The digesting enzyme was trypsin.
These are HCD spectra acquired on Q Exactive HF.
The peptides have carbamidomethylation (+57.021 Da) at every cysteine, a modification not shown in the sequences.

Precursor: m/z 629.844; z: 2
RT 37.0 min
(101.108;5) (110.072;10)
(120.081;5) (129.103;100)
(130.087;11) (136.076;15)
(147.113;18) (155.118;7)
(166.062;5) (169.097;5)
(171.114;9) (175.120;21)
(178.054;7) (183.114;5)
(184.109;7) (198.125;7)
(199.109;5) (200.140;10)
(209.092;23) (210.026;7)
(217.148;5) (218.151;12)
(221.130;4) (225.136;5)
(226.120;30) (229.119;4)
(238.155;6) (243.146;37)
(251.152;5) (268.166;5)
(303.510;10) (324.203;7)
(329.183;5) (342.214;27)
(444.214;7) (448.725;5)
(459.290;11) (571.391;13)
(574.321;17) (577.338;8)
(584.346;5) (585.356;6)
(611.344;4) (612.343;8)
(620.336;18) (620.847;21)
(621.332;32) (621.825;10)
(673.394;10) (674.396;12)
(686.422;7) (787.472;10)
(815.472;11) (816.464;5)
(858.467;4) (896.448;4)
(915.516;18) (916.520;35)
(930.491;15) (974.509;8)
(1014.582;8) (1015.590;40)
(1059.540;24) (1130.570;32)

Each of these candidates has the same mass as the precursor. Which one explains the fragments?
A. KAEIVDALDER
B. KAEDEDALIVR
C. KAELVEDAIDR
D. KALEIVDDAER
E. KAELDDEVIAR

B, namely KAEDEDALIVR. Tally of matched b and y ions: 6 for A, 10 for B, 6 for C, 4 for D and 6 for E.

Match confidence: fairly confident, 90%
Interpreted peaks: a1 101.108 | y1 175.120 | b2-NH3 183.114 | b2 200.140 | b3 329.183 | b4 444.214 | y5 571.391 | prec-NH3++ 621.332 | y6 686.422 | y7 815.472 | y8 930.491 | y9 1059.540 | y10 1130.570